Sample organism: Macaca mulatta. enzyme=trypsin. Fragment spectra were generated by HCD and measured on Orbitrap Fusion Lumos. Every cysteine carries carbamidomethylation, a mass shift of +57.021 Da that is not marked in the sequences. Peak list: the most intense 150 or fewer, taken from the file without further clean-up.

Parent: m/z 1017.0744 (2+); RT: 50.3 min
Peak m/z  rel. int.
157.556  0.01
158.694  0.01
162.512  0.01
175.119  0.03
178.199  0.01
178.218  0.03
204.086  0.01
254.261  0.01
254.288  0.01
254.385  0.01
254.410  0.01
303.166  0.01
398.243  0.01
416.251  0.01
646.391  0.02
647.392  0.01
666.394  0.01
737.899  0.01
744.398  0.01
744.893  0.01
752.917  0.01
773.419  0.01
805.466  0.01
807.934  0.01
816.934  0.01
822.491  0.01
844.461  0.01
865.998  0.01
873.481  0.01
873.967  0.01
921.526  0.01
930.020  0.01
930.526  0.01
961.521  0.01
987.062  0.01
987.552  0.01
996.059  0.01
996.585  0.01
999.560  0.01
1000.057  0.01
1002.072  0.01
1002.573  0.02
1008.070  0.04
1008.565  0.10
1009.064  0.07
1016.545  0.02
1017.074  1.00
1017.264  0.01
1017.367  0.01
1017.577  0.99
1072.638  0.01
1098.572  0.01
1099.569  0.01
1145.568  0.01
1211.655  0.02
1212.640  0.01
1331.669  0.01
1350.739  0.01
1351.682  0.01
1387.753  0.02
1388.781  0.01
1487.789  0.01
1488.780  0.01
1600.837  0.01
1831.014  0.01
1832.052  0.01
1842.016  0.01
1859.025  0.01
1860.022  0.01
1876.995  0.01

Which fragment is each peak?
175.119 is y1, 303.166 is b3, 398.243 is b4-H2O, 416.251 is b4, 646.391 is y6, 647.392 is y6 isotope, 666.394 is b6, 737.899 is b12(2+), 744.398 is y12-NH3(2+), 744.893 is y12-NH3(2+) isotope, 752.917 is y12(2+), 773.419 is b13(2+), 805.466 is b7-NH3, 807.934 is b14-H2O(2+), 816.934 is b14(2+), 822.491 is b7, 865.998 is y14(2+), 873.481 is b15(2+), 921.526 is y15-NH3(2+), 930.020 is b16(2+), 930.526 is b16(2+) isotope, 961.521 is y8, 1008.070 is parent-H2O(2+), 1008.565 is parent-NH3(2+), 1009.064 is parent-NH3(2+) isotope, 1017.074 is parent(2+), 1017.577 is parent(2+) isotope, 1072.638 is b9, 1098.572 is y9, 1099.569 is y9 isotope, 1211.655 is y10, 1350.739 is y11-NH3, 1387.753 is b11, 1487.789 is y12-NH3, 1488.780 is y12-NH3 isotope, 1842.016 is b16-NH3, 1859.025 is b16, 1860.022 is b16 isotope

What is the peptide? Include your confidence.
SSKIIHRIHWESASLLR - near certain

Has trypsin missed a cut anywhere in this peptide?
2 in total, after K3 and R7.

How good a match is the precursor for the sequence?
Computed m/z 1017.0738, giving +0.6 ppm error.

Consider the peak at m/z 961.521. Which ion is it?
m/z 961.521 is y8: the last 8 residues (WESASLLR), charge 1+.

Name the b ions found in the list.
b3, b4, b6, b7, b9, b11, b12, b13, b14, b15 and b16.